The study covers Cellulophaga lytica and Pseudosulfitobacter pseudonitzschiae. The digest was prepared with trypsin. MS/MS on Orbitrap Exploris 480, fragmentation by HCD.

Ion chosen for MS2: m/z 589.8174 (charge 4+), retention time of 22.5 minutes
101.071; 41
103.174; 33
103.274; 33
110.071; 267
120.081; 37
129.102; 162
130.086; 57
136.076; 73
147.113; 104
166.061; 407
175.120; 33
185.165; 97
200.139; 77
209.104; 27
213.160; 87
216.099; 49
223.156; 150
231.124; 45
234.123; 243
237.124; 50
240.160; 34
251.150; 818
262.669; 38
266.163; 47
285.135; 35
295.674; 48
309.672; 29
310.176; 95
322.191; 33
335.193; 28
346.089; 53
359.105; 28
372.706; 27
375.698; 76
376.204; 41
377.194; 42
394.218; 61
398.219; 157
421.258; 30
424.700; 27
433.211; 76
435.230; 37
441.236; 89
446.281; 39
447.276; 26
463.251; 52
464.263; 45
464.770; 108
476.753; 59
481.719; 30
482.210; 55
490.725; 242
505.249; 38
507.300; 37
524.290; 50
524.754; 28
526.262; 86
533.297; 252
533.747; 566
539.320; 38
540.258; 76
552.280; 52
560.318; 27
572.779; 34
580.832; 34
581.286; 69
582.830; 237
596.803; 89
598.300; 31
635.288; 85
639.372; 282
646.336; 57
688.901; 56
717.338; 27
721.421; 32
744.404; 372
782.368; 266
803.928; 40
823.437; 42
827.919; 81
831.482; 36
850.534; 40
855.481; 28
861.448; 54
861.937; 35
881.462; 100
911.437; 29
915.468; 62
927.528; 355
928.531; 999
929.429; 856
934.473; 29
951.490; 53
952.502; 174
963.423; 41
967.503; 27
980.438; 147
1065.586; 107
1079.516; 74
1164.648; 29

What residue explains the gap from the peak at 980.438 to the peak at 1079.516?
The difference is 99.078, which corresponds to valine (V), residue mass 99.068.

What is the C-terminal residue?
Residue: lysine (K).

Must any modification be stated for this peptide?
No, there is none to report.

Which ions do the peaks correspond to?
y1+ = 147.113, y2+ = 310.176, y4+ = 560.318, y6+ = 744.404, y6++ = 372.706, y7+ = 881.462, y7++ = 441.236, y8+ = 952.502, y8++ = 476.753, y9+ = 1065.586, y9++ = 533.297, y10+ = 1164.648, y10++ = 582.830, y11++ = 639.372, y12++ = 688.901, y14++ = 803.928, y15++ = 861.448, b2+ = 266.163, b3+ = 394.218, b4+ = 507.300, b6++ = 375.698, b7++ = 433.211, b8+ = 980.438, b8++ = 490.725, b9+ = 1079.516, b9++ = 540.258, b10++ = 596.803, b11++ = 646.336, b17++ = 967.503, y1-H2O+ = 129.102, y1-NH3+ = 130.086, y9-H2O++ = 524.290, b3-H2O+ = 376.204, b3-NH3+ = 377.194, b5-NH3++ = 309.672, b7-NH3++ = 424.700, b8-NH3+ = 963.423, b8-H2O++ = 481.719, b8-NH3++ = 482.210, internal DDD = 346.089, internal VIAH = 421.258, internal PSHLY = 598.300, immonium Q = 101.071, immonium H = 110.071, immonium Y = 136.076

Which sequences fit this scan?
KHQLQDDDVLVIAHPSHLYK - secure, 99%

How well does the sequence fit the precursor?
Error in ppm: +3.0 (calculated m/z 589.8157).

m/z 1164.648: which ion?
m/z 1164.648, ion y10+, the last 10 residues (VIAHPSHLYK), charge 1+.

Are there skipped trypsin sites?
The missed-cleavage count is 1, with no cut after K1.

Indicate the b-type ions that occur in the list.
b2, b3, b4, b6, b7, b8, b9, b10, b11 and b17.